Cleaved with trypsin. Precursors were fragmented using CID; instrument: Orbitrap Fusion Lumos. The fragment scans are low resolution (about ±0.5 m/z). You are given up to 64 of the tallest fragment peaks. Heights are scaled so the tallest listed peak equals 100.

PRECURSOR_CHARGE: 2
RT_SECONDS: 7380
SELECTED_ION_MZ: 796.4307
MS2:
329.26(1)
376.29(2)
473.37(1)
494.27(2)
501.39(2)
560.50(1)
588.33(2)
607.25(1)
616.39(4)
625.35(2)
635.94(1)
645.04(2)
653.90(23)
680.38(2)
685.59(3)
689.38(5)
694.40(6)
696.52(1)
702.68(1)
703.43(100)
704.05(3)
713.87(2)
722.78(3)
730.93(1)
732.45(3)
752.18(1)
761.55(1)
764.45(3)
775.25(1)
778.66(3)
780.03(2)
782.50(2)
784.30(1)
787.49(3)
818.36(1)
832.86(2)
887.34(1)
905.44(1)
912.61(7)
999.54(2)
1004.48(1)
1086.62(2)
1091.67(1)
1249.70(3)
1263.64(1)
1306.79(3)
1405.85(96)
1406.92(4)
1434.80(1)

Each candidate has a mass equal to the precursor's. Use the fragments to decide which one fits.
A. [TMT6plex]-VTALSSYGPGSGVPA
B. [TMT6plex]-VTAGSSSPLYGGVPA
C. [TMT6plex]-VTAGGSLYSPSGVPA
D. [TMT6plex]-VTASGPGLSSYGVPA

Answer: D
The matched b and y ions number 7 for A, 9 for B, 8 for C and 14 for D.

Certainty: very high, 99%
Assigned peaks: 680.38: y7 | 588.33: b4 | 912.61: b8 | 999.54: b9 +S | 1249.70: b11 +SY | 1306.79: b12 +G | 653.90: b12(2+) | 1405.85: b13 +V | 782.50: b7-NH3 | 787.49: prec-H2O(2+) | 1406.92: b13 isotope